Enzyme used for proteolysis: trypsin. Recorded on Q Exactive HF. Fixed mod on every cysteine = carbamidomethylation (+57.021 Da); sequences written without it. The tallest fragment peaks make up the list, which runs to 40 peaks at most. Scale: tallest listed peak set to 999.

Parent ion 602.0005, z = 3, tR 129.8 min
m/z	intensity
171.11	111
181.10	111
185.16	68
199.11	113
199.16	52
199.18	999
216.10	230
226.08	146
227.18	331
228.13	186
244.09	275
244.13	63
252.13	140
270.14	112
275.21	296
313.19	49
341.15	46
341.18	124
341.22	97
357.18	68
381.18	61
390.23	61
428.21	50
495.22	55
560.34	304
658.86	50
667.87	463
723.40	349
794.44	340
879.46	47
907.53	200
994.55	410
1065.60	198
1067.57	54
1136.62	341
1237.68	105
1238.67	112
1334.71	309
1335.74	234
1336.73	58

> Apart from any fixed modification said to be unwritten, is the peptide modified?
No modifications to list.

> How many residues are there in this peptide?
A total of 17 residues.

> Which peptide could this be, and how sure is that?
{"IINEPTAASLAYGLDKK": "99%"}

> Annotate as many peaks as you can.
a2 199.18
y13^2 667.87
y9 994.55
y6 723.40
y11 1136.62
y7 794.44
b2 227.18
y5 560.34
y2 275.21
int(NE) 244.09
int(NE-CO) 216.10
y8 907.53
y10 1065.60
int(IN) 228.13
int(NE-H2O) 226.08
int(PTA-H2O) 252.13
int(PTAA) 341.18
int(PT) 199.11
int(PTA) 270.14
int(PT-H2O) 181.10
int(GL) 171.11
y12 1237.68
b3 341.22
int(INE) 357.18
int(DK) 244.13
y3 390.23
y13-H2O^2 658.86
int(PTAAS) 428.21
b9-H2O 879.46
int(NEP) 341.15

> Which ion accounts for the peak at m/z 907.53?
The annotation at m/z 907.53 is y8, which stands for the last 8 residues (LAYGLDKK), charge 1+.

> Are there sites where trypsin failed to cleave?
Yes, 1: after K16.